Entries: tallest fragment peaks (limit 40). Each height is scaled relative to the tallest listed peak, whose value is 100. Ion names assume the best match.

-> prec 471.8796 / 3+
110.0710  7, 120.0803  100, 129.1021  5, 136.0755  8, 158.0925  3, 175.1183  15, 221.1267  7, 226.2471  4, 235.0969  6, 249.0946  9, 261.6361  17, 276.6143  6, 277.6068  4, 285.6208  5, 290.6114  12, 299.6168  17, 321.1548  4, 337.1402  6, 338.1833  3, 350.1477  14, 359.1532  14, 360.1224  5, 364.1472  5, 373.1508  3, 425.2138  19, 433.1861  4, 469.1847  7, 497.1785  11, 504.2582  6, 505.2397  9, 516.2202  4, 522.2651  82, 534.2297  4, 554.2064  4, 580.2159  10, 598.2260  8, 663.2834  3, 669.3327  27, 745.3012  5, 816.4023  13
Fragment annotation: 175.12: y1, 338.18: y2, 425.21: y3, 522.27: y4, 261.64: y4 2+, 669.33: y5, 816.40: y6, 360.12: b3, 497.18: b4, 249.09: b4 2+, 598.23: b5, 299.62: b5 2+, 745.30: b6, 373.15: b6 2+, 158.09: y1-NH3, 321.15: y2-NH3, 504.26: y4-H2O, 505.24: y4-NH3, 534.23: b5-CH4SO, 580.22: b5-H2O, 290.61: b5-H2O 2+, 364.15: b6-H2O 2+, 469.18: a4, 110.07: imm(H), 120.08: imm(F), 136.08: imm(Y)
Call: PM(ox)DHTFFPSYR [0.75]; P(ox)MDHTFFPSYR [0.25]
The doubt is over which residue is modified.
Neutral mass: 1412.617 Da

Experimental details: The protease used was trypsin. Spectra were acquired on Orbitrap Exploris 480.